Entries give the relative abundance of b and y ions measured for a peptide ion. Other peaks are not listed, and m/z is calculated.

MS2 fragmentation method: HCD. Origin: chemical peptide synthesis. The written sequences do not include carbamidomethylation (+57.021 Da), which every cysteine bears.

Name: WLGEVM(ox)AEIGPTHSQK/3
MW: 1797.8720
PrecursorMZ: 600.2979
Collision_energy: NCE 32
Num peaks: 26
147.113 10 y1
275.171 2 y2
300.171 15 b2
349.185 7 y6²⁺
362.203 17 y3
377.696 21 y7²⁺
434.238 10 y8²⁺
498.759 3 y9²⁺
499.262 15 y4
534.278 6 y10²⁺
585.303 6 b5
600.310 22 y5
607.795 14 y11²⁺
657.330 14 y12²⁺
697.363 40 y6
719.345 2 b13²⁺
732.339 7 b6
750.362 36 y14²⁺
754.384 100 y7
803.376 5 b7
806.904 17 y15²⁺
867.468 50 y8
932.418 5 b8
996.511 20 y9
1067.548 32 y10
1214.583 8 y11

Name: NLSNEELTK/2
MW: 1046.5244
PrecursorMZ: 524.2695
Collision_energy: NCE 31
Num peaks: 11
147.113 5 y1
228.134 18 b2
248.160 10 y2
315.166 3 b3
361.245 9 y3
467.248 1 y8²⁺
490.287 7 y4
619.330 6 y5
733.373 18 y6
820.405 100 y7
933.489 3 y8

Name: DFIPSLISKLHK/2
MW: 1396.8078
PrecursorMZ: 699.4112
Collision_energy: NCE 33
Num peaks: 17
147.113 9 y1
263.103 87 b2
284.172 8 y2
376.187 10 b3
397.256 4 y3
419.779 3 y7²⁺
463.295 5 y8²⁺
473.239 1 b4
511.821 84 y9²⁺
525.351 4 y4
568.364 8 y10²⁺
612.383 18 y5
725.467 16 y6
838.551 8 y7
925.583 14 y8
1022.636 100 y9
1135.720 2 y10

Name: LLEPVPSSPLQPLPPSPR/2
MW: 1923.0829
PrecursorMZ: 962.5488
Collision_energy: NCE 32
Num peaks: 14
175.119 4 y1
227.175 32 b2
272.172 6 y2
356.218 13 b3
453.271 10 b4
553.309 46 y5
686.883 34 y13²⁺
763.446 49 y7
891.505 8 y8
1101.641 32 y10
1188.674 14 y11
1275.706 10 y12
1372.758 100 y13
1568.880 22 y15

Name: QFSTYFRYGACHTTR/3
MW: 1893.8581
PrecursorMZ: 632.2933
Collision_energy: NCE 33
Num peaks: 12
175.119 24 y1
377.214 8 y3
514.273 4 y4
561.267 6 y9²⁺
627.277 5 b5
634.801 27 y10²⁺
716.333 41 y11²⁺
766.857 20 y12²⁺
802.362 12 y7
810.373 100 y13²⁺
883.907 20 y14²⁺
965.426 7 y8

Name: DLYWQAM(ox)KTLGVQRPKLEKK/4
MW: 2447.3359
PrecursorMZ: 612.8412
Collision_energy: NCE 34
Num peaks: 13
147.113 100 y1
229.118 63 b2
275.208 43 y2
392.182 12 b3
558.003 7 y14³⁺
591.870 30 y10²⁺
624.368 7 y16³⁺
648.411 17 y11²⁺
686.394 21 y17³⁺
698.935 24 y12²⁺
762.983 11 y13²⁺
872.019 16 y15²⁺
936.048 12 y16²⁺

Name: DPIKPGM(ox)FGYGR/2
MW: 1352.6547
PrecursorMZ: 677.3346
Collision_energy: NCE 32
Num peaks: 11
175.119 13 y1
213.087 24 b2
326.171 22 b3
450.705 4 y8²⁺
514.753 25 y9²⁺
571.295 4 y10²⁺
599.294 3 y5
619.821 25 y11²⁺
803.350 3 y7
900.403 100 y8
1028.498 17 y9

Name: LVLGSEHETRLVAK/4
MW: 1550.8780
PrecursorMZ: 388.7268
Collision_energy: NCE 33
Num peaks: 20
147.113 43 y1
159.113 6 y3²⁺
213.160 20 b2
218.150 18 y2
317.218 23 y3
318.522 4 y8³⁺
344.229 10 y6²⁺
390.547 5 y10³⁺
409.554 16 y11³⁺
430.302 13 y4
447.249 16 y12³⁺
477.280 38 y8²⁺
541.801 9 y9²⁺
561.799 7 b10²⁺
585.317 20 y10²⁺
613.828 100 y11²⁺
670.370 17 y12²⁺
687.451 8 y6
816.494 13 y7
953.553 5 y8

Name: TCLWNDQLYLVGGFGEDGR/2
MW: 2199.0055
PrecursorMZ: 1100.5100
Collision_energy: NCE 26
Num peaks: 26
175.119 4 y1
232.140 7 y2
262.086 14 b2
347.167 7 y3
375.170 21 b3
533.231 17 y5
561.249 11 b4
675.292 3 b5
680.300 3 y6
737.321 13 y7
790.319 7 b6
794.343 100 y8
893.411 34 y9
913.429 4 y16²⁺
918.377 7 b7
969.971 3 y17²⁺
1006.495 39 y10
1031.462 15 b8
1169.559 32 y11
1194.525 9 b9
1282.643 10 y12
1307.609 10 b10
1406.677 16 b11
1410.701 4 y13
1525.728 4 y14
1639.771 7 y15

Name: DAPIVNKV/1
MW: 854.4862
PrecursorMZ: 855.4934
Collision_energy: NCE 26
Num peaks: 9
246.181 12 y2
284.124 23 b3
360.224 52 y3
397.208 59 b4
459.293 49 y4
496.277 64 b5
610.320 31 b6
669.429 100 y6
740.466 38 y7

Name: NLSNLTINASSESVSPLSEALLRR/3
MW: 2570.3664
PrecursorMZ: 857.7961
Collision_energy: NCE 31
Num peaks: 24
175.119 10 y1
228.134 64 b2
315.166 18 b3
429.209 9 b4
527.822 3 y9²⁺
542.293 18 b5
571.338 5 y10²⁺
620.872 1 y11²⁺
628.425 4 y5
643.341 5 b6
664.388 10 y12²⁺
728.910 3 y13²⁺
756.425 2 b7
772.426 7 y14²⁺
815.942 29 y15²⁺
851.460 27 y16²⁺
908.482 82 y17²⁺
941.505 1 b9
965.024 57 y18²⁺
1015.547 100 y19²⁺
1072.089 24 y20²⁺
1129.111 33 y21²⁺
1141.669 1 y10
1172.627 76 y22²⁺

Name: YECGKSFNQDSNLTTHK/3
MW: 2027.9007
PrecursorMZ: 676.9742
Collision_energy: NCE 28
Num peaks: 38
147.113 7 y1
284.172 14 y2
293.113 56 b2
385.219 10 y3
400.717 5 y7²⁺
453.144 9 b3
458.230 2 y8²⁺
486.267 20 y4
493.705 3 b8²⁺
510.165 1 b4
522.259 2 y9²⁺
557.735 2 b9²⁺
579.281 2 y10²⁺
599.351 8 y5
615.248 7 b10²⁺
638.260 2 b5
652.815 1 y11²⁺
658.764 2 b11²⁺
696.331 6 y12²⁺
713.394 13 y6
715.786 2 b12²⁺
725.292 4 b6
760.379 5 y13²⁺
772.328 1 b13²⁺
788.889 24 y14²⁺
800.426 30 y7
868.905 100 y15²⁺
872.361 4 b7
873.375 2 b15²⁺
915.453 29 y8
933.426 21 y16²⁺
986.404 6 b8
1043.512 6 y9
1157.555 5 y10
1229.489 2 b10
1304.623 2 y11
1391.655 6 y12
1430.564 1 b12

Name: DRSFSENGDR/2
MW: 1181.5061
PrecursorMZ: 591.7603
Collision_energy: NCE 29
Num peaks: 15
175.119 32 y1
272.135 5 b2
359.167 1 b3
461.210 11 y4
506.236 2 b4
534.247 100 y9²⁺
590.253 1 y5
593.268 1 b5
677.285 8 y6
722.310 11 b6
824.353 5 y7
836.353 2 b7
893.375 6 b8
911.385 18 y8
1008.402 31 b9